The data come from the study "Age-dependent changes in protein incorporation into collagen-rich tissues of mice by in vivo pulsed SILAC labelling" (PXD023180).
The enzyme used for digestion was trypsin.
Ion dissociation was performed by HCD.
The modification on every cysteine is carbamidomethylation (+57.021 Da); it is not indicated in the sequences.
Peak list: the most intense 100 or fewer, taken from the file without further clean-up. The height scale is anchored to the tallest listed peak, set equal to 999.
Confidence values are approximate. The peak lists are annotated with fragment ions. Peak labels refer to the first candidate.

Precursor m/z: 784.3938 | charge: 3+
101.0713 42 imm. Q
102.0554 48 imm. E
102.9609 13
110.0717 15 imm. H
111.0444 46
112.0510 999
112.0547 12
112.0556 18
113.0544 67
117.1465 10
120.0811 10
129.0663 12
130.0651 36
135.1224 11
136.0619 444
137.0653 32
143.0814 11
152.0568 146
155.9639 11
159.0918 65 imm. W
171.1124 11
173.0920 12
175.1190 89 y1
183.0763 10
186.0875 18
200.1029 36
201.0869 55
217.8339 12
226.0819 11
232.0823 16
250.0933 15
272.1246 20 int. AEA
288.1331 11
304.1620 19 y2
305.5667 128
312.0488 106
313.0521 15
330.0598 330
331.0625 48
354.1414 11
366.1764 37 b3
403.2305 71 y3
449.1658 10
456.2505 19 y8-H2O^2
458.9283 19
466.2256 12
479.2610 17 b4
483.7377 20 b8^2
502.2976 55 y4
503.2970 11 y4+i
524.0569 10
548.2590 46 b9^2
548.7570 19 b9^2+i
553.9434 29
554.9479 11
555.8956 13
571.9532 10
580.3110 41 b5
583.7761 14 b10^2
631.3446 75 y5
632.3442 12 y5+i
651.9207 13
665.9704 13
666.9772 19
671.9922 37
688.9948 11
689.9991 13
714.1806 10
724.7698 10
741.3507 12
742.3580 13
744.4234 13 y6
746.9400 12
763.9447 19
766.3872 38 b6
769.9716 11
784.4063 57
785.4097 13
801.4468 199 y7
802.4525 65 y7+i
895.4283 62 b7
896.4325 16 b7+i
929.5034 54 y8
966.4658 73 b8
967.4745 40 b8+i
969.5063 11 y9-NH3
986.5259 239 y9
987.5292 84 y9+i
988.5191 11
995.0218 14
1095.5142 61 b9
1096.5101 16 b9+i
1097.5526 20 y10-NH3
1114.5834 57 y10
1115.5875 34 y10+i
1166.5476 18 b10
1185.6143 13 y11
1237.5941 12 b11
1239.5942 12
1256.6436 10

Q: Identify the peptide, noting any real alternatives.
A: LDHLTWEAEAAQGQGLEVVER [99%]

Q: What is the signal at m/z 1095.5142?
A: Peak m/z 1095.5142 -> b9: the first 9 residues (LDHLTWEAE), charge 1+.